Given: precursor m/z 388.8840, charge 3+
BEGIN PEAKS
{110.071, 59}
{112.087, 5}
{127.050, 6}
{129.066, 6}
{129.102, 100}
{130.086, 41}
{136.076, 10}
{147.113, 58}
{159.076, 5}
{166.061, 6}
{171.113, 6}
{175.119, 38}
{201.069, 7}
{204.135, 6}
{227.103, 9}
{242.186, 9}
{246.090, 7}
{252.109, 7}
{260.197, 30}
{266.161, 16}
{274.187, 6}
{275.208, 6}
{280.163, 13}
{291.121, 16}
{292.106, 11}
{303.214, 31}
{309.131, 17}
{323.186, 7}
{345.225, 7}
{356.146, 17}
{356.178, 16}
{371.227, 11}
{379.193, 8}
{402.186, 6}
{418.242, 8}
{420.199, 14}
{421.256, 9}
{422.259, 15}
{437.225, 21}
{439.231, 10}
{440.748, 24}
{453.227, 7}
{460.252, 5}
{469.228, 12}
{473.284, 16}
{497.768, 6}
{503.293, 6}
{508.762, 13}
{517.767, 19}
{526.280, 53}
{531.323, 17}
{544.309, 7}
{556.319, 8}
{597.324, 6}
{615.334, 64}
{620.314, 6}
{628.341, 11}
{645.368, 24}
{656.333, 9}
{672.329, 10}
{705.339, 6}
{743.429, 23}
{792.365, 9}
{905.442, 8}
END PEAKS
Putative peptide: IGNHKPEELK - high
Formula: C51H85N15O16
Calculated monoisotopic mass: 1163.6299 Da
Precursor error: +0.3 ppm
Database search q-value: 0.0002
Observed mass: 1163.630 Da
Assignments: y1 (147.113), y2 (260.197), y5 (615.334), y6 (743.429), y7++ (440.748), y8++ (497.768), y9++ (526.280), b2 (171.113), b8 (905.442), b8++ (453.227), y1-H2O (129.102), y1-NH3 (130.086), y2-H2O (242.186), y3-H2O (371.227), y5-H2O (597.324), y9-NH3++ (517.767), internal-GNH (309.131), internal-PEE (356.146), internal-GNHK (437.225), internal-PEEL (469.228), immonium H (110.071)

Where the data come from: The proteins were cleaved with trypsin. Acquisition details: instrument Orbitrap Exploris 480, fragmentation HCD.